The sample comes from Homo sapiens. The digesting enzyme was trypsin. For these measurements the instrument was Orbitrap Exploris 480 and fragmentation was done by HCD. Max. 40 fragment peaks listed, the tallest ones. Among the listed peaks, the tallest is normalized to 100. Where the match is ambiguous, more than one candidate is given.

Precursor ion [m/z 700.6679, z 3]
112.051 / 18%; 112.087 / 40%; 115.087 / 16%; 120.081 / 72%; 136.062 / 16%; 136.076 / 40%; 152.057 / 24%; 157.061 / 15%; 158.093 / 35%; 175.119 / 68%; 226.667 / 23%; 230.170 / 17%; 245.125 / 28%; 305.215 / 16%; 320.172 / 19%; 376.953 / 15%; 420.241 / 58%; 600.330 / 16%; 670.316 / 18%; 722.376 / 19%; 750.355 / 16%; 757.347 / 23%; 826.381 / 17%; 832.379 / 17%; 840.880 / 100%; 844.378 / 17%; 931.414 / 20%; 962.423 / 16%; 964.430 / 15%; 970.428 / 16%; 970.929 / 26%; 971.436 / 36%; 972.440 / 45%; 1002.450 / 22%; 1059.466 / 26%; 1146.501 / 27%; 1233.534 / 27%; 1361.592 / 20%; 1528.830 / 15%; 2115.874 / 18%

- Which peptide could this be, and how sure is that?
  [TMTpro]-DYRQSSGASSSSFSSSR
How sure: 99%

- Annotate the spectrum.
  840.880 y16++, 120.081 imm F, 175.119 y1, 420.241 b1, 112.087 imm R-NH3, 136.076 imm Y, 158.093 y1-NH3, 245.125 y2-NH3, 1233.534 y13, 1146.501 y12, 1059.466 y11, 757.347 y7, 1002.450 y10, 931.414 y9, 1361.592 y14, 722.376 b3-NH3, 320.172 int. YR, 670.316 y6, 844.378 y8, 305.215 cleaved tag, 750.355 b12-H2O++

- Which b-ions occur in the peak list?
  b1.

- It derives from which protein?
  ATP-dependent RNA helicase DDX3X (DDX3X, O00571), residues 601 to 617.

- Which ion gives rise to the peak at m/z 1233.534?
  m/z 1233.534 is y13: the last 13 residues (SSGASSSSFSSSR), charge 1+.